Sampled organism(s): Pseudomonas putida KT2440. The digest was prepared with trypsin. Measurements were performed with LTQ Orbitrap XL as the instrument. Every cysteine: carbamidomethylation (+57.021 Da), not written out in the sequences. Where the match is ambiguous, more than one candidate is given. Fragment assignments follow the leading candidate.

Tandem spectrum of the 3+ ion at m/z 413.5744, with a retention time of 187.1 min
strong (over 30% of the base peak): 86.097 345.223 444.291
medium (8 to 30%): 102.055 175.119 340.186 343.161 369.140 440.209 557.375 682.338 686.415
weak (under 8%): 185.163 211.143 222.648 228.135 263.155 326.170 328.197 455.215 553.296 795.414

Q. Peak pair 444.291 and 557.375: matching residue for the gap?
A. That is a gap of 113.084, so it matches leucine or isoleucine (L/I) (residue mass 113.084).

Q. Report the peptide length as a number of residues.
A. It contains 11 residues.

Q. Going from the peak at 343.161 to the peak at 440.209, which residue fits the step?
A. A gap of 97.048 fits proline (P), residue mass 97.053.

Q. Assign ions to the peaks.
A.
y1+ +R	175.119
y3+ +GL	345.223
y4+ +V	444.291
y4++	222.648
y5+ +I	557.375
y6+ +E	686.415
b2+ +VQ	228.135
b3+ +D	343.161
b4+ +P	440.209
b5+ +L	553.296
b6+ +E	682.338
b7+ +I	795.414
y3-NH3+	328.197
internal PL	211.143
internal DPL	326.170
internal PLE	340.186
internal DPLE	455.215
imm. L/I	86.097
imm. E	102.055

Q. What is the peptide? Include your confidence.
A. VQDPLEIVGLR
Match probability: 0.99

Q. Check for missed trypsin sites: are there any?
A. None present.

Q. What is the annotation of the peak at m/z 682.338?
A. The peak at m/z 682.338 is the ion b6+, which here means the first 6 residues (VQDPLE), charge 1+.

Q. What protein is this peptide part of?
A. Elongation factor Tu-B (tufB, Q88QN7), residues 242 to 252 (shared; other genes: 1).

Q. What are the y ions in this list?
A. y1, y3, y4, y5 and y6.